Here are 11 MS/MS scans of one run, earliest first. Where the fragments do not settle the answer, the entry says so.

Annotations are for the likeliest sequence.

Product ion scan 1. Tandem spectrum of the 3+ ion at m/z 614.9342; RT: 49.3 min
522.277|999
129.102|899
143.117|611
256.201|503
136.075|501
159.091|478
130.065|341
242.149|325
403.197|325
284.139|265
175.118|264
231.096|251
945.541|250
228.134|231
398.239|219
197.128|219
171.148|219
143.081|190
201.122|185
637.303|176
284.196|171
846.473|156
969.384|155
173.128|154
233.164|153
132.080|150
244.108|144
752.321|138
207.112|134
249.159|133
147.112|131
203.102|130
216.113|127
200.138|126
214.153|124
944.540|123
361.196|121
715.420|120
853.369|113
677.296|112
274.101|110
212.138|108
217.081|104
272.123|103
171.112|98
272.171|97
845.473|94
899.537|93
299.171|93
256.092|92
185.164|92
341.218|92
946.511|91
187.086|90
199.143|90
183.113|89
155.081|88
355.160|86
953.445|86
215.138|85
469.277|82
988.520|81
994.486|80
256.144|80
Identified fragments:
522.277  y4
159.091  imm. W
175.118  y1
637.303  y5
244.108  b2
216.113  a2
853.369  y7
272.171  y2
Top candidate: GWAM(+15.99)NVEWTDDPH(+15.99)PR
Est. probability: 0.50
Could also be: GWAM(+15.99)NVEWTDDP(+15.99)HPR (prob. 0.10); GWAMNVEW(+15.99)TDDPH(+15.99)PR (prob. 0.05); another sequence or form (prob. 0.35)

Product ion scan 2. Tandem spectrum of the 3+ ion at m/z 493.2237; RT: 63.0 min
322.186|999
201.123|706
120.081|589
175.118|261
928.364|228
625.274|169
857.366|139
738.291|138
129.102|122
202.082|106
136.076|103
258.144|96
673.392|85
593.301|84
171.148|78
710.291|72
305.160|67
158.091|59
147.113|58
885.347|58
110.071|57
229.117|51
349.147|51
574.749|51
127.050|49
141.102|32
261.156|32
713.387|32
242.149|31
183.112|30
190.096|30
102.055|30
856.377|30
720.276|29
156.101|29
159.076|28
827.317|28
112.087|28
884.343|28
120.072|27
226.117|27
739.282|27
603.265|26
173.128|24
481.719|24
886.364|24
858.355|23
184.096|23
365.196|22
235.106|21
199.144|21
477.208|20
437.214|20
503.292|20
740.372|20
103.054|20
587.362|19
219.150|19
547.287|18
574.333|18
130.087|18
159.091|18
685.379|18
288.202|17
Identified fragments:
322.186  y2
201.123  a2
120.081  imm. F
175.118  y1
625.274  y11 2+
738.291  b7
593.301  y5
710.291  a7
305.160  y2-NH3
158.091  y1-NH3
229.117  b2
574.749  y10 2+
102.055  imm. E
720.276  b7-H2O
159.076  int(TG)
112.087  imm. R-NH3
481.719  y8 2+
477.208  y4-NH3
437.214  y3
740.372  y6
Top candidate: DLTGEAEFVGDFR with a sodium ion in place of a proton (+21.982 Da) (unlocalised)
Est. probability: 0.90

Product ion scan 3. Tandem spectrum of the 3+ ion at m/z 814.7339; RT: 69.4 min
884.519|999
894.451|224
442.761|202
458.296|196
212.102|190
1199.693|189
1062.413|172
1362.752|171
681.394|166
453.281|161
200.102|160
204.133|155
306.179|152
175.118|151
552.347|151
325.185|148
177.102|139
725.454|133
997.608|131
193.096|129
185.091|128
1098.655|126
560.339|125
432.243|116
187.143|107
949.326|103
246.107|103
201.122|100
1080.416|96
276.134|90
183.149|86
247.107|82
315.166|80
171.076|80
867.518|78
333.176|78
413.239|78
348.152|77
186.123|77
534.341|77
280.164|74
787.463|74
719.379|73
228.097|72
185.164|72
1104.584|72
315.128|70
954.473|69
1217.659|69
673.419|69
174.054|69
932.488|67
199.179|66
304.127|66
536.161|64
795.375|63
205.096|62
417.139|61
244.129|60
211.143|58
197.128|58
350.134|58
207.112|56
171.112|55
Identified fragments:
884.519  y8
442.761  y8 2+
212.102  int(PN)
1199.693  y11
1062.413  b9-H2O
1362.752  y12
681.394  int(PNLKVE)
453.281  int(PNLK)
204.133  y2
552.347  int(PNLKV)
325.185  int(LPN)
997.608  y9
1098.655  y10
560.339  y5
432.243  y4
949.326  b8-H2O
246.107  b3
1080.416  b9
183.149  int(LP-CO)
315.166  y3-H2O
333.176  y3
413.239  int(TTLP)
186.123  y2-H2O
787.463  y7
228.097  b3-H2O
315.128  b4-H2O
673.419  y6
536.161  int(SW(+31.99)DD)
417.139  int(DDW)
211.143  int(LP)
Top candidate: SGTSW(+31.99)DDWLYTTLPNLKVEGK
Est. probability: 0.45
Could also be: SGTSWDDW(+31.99)LYTTLPNLKVEGK (prob. 0.45); another sequence or form (prob. 0.10)

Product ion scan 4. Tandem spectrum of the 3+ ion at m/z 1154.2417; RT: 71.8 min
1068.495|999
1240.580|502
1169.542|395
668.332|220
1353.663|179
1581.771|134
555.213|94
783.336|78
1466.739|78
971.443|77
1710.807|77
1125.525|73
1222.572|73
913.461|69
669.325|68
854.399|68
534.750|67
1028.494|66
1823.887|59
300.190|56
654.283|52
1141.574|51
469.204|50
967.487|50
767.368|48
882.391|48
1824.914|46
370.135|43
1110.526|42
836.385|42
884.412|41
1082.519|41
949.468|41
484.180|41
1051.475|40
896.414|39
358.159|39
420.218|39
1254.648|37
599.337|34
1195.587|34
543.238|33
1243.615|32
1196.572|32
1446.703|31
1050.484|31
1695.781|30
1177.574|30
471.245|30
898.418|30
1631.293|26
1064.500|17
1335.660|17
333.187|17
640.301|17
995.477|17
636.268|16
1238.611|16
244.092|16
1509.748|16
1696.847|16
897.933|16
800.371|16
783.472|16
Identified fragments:
1068.495  y10
1240.580  y12
1169.542  y11
668.332  y6
1353.663  y13
1581.771  y15
1466.739  y14
971.443  y9
1710.807  y16
1222.572  y12-H2O
669.325  b6
854.399  b8
534.750  y10 2+
1823.887  y17
300.190  b3
469.204  int(VTDH(+15.99))
967.487  b9
370.135  int(TDH(+15.99))
836.385  b8-H2O
884.412  y8
1082.519  b10
949.468  b9-H2O
484.180  int(TDH(+15.99)N)
1051.475  y10-NH3
358.159  int(IED)
420.218  y4
1195.587  b11
1050.484  y10-H2O
1177.574  b11-H2O
471.245  int(IEDL)
1064.500  b10-H2O
1335.660  y13-H2O
333.187  y3
1238.611  y23-H2O 2+
244.092  int(DQ)
1509.748  b14
Top candidate: TVVTDH(+15.99)NAIDLDQAKIEDLLATPSTDTFSSAR
Est. probability: 0.70
Could also be: another sequence or form (prob. 0.30)

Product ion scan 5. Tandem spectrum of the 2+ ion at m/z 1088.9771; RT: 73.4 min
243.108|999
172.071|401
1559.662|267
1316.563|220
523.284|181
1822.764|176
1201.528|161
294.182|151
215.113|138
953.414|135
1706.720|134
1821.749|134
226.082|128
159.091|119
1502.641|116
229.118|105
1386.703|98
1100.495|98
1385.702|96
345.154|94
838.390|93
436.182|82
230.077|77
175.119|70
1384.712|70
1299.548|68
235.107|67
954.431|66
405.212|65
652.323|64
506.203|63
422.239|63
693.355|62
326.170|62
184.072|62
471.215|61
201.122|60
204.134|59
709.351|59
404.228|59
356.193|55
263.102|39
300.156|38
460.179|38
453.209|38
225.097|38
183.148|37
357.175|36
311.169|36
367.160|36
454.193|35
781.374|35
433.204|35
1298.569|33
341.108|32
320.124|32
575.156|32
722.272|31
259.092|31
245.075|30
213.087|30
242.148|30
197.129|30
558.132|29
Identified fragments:
243.108  b3
172.071  b2
1559.662  y12
1316.563  y10
523.284  y4
1822.764  y14 isotope
1201.528  y9
294.182  y2
215.113  a3
953.414  y7
1706.720  y13
1821.749  y14
226.082  b3-NH3
159.091  imm. W
1502.641  y11
229.118  int(ID)
1100.495  y8
838.390  y6
1299.548  y10-NH3
235.107  int(DF-CO)
405.212  y3-NH3
506.203  int(DFGW)
422.239  y3
471.215  b5
201.122  int(ID-CO)
709.351  y5
404.228  y3-H2O
356.193  b4
263.102  int(DF)
300.156  int(AID)
460.179  int(GWDT)
453.209  b5-H2O
225.097  b3-H2O
357.175  int(GAID)
454.193  b5-NH3
433.204  int(IDFG)
1298.569  y10-H2O
320.124  int(DFG)
245.075  int(DE)
242.148  int(GAI)
Top candidate: NGAIDFGWDTFDEE(+57.02)TQFK
Est. probability: 0.45
Could also be: NGAIDFGWDTFDE(+57.02)ETQFK (prob. 0.25); NGAIDFGWDTFD(+57.02)EETQFK (prob. 0.05); another sequence or form (prob. 0.25)

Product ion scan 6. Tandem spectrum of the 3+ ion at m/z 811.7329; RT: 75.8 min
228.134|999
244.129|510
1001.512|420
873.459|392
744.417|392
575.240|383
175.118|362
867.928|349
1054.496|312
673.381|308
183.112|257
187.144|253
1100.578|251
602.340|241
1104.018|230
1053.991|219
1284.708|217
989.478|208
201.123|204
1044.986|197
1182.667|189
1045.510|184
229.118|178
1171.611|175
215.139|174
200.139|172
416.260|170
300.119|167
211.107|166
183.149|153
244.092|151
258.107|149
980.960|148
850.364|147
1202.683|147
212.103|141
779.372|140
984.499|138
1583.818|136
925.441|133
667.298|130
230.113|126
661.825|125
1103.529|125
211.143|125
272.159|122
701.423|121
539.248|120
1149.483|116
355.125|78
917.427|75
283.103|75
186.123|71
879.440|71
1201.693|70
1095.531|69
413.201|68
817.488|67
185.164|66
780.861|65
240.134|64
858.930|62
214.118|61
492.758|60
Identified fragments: none
Top candidate: unassigned

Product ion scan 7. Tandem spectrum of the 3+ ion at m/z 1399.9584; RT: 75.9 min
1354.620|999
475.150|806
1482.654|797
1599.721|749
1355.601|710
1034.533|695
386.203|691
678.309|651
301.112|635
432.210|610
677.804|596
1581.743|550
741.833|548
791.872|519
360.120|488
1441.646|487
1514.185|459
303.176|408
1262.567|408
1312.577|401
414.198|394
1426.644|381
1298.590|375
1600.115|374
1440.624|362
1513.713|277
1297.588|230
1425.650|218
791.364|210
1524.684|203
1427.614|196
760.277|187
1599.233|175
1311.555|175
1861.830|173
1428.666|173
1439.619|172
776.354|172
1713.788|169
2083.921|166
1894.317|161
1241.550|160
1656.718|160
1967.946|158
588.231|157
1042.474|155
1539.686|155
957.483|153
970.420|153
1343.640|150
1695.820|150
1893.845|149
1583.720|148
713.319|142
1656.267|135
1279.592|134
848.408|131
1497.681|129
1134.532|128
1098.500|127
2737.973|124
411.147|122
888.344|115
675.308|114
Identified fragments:
1354.620  y11
475.150  int(PM(+15.99)DD)
1482.654  y13
386.203  a5
678.309  y11 2+ isotope
301.112  b4
677.804  y11 2+
1581.743  y14
741.833  y13 2+
360.120  int(PM(+15.99)D)
303.176  y2
414.198  b5
1425.650  y12
791.364  y14 2+
1599.233  y29 2+
776.354  y7
1967.946  y17
588.231  int(PM(+15.99)DDI)
970.420  y8
713.319  y12 2+
888.344  b9
675.308  y6
Top candidate: AGGDLPM(+15.99)DDIGDATNEEVEGLDC(+57.02)LIVGAPTWH(+57.02)TGADEQR
Est. probability: 0.35
Could also be: another sequence or form (prob. 0.65)

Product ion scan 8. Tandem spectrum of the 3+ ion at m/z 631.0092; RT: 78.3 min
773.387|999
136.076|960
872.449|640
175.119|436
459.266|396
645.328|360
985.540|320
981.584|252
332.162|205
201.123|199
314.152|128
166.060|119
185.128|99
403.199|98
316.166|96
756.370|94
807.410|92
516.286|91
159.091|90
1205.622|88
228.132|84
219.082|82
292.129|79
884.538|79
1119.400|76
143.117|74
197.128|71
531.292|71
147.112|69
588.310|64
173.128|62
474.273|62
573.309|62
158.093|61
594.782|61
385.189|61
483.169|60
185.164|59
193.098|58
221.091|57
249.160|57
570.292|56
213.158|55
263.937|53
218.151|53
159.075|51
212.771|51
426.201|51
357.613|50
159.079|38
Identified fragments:
773.387  y6
136.076  imm. Y
872.449  y7
175.119  y1
459.266  y4
645.328  y5
985.540  y8
332.162  b3
201.123  b2
314.152  b3-H2O
185.128  int(LA)
403.199  int(SMLA)
316.166  int(MLA)
516.286  b5
1205.622  y10
228.132  int(VQ)
292.129  int(AGY)
173.128  a2
158.093  y1-NH3
185.164  int(LV-CO)
193.098  int(GY-CO)
221.091  int(GY)
213.158  int(LV)
Top candidate: ISMLAVAGYLVQE(+57.02)NGIR
Est. probability: 0.75
Could also be: another sequence or form (prob. 0.25)

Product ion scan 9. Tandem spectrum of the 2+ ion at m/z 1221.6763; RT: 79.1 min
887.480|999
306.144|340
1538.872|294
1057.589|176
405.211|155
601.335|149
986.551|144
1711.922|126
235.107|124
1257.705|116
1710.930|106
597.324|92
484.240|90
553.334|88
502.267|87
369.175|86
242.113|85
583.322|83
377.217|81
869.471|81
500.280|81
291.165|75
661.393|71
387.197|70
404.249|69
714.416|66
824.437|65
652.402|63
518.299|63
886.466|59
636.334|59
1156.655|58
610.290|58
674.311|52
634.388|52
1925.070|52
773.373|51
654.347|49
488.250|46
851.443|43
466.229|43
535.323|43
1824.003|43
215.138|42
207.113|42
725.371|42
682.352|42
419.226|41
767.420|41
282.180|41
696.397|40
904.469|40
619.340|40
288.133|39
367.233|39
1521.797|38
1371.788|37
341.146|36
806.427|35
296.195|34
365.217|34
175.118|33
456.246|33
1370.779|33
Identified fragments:
887.480  y9
306.144  b3
1538.872  y16
1057.589  y11
405.211  b4
601.335  b6-H2O
986.551  y10
1711.922  y17 isotope
235.107  b2
1257.705  y13
1710.930  y17
597.324  int(PEGTVI)
484.240  int(TLD(+57.02)P)
553.334  int(PALTVA)
377.217  a4
869.471  y9-H2O
500.280  b5-H2O
291.165  y3
661.393  y7
387.197  b4-H2O
404.249  y4
714.416  b7-H2O
518.299  b5
886.466  b8-H2O
1156.655  y12
1925.070  y19
1824.003  y18
215.138  int(LT)
207.113  a2
282.180  int(PAL)
904.469  b8
619.340  b6
288.133  b3-H2O
367.233  int(VAVP)
1371.788  y14 isotope
341.146  int(D(+57.02)PA)
1370.779  y14
Top candidate: SFAVLTLD(+57.02)PALTVAVPEGTVISGK
Est. probability: 0.90
Error: -1.5 ppm

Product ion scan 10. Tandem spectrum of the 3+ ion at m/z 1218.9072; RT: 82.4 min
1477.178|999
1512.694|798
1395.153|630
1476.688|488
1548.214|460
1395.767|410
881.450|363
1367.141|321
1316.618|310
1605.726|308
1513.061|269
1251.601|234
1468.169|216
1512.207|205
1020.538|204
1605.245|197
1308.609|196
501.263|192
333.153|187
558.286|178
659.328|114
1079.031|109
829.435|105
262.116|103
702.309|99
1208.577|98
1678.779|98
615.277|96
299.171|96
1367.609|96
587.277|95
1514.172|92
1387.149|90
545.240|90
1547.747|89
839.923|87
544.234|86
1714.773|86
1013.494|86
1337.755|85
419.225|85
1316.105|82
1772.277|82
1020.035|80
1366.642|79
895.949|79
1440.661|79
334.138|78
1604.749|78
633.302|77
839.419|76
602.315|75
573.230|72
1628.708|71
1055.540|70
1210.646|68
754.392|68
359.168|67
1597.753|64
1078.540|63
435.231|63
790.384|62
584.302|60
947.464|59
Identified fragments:
1477.178  y25 2+ isotope
1395.153  y24 2+
1476.688  y25 2+
881.450  y7
1251.601  y21 2+
1468.169  y25-NH3 2+
1512.207  y26 2+
1605.245  y28 2+
1308.609  y11
333.153  int(NAF)
1678.779  y29 2+
615.277  b6-NH3
299.171  b3
1547.747  y27 2+
839.923  y14 2+ isotope
544.234  b5-NH3
1316.105  y22 2+
1366.642  y23 2+
895.949  y15 2+
334.138  int(AFN(+0.98))
839.419  y14 2+
1078.540  y18 2+
Top candidate: INAFN(+0.98)AAYGTESC(+57.02)VMSFIVNRPSNEPGFYLER
Est. probability: 0.55
Could also be: INAFNAAYGTESC(+57.02)VMSFIVN(+0.98)RPSNEPGFYLER (prob. 0.10); another sequence or form (prob. 0.35)

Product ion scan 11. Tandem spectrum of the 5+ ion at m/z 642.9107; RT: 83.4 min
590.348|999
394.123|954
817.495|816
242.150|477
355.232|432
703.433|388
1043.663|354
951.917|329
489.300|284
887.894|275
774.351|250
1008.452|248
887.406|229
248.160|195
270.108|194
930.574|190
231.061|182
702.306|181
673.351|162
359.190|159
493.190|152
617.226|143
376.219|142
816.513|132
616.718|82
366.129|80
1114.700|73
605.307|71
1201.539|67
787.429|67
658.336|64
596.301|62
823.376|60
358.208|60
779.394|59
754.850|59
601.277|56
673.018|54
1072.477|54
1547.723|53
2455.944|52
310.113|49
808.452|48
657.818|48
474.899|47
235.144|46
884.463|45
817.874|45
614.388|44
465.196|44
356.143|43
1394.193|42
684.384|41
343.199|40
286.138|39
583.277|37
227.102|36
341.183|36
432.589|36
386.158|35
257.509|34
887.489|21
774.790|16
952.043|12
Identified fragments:
590.348  y5
394.123  b3
242.150  int(LQ)
703.433  y6
489.300  y4
248.160  y2
270.108  int(PGD)
231.061  b2
359.190  y3-NH3
493.190  b4
376.219  y3
816.513  y7
366.129  a3
605.307  y10 2+
596.301  y10-H2O 2+
358.208  y3-H2O
779.394  y21 3+
754.850  y13 2+
673.018  y18 3+
465.196  a4
343.199  int(TLQ)
286.138  int(GDL)
Top candidate: DDYVPGDLGFDPLGLKPSDPEELITLQTK + a calcium ion in place of two protons (+37.947 Da) (site open)
Est. probability: 0.40
Could also be: another sequence or form (prob. 0.60)

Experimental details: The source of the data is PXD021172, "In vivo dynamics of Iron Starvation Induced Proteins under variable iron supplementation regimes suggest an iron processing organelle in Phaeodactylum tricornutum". This sample is of Phaeodactylum tricornutum origin. Peptides were produced with trypsin as the protease. The peptides were measured on Q Exactive Plus.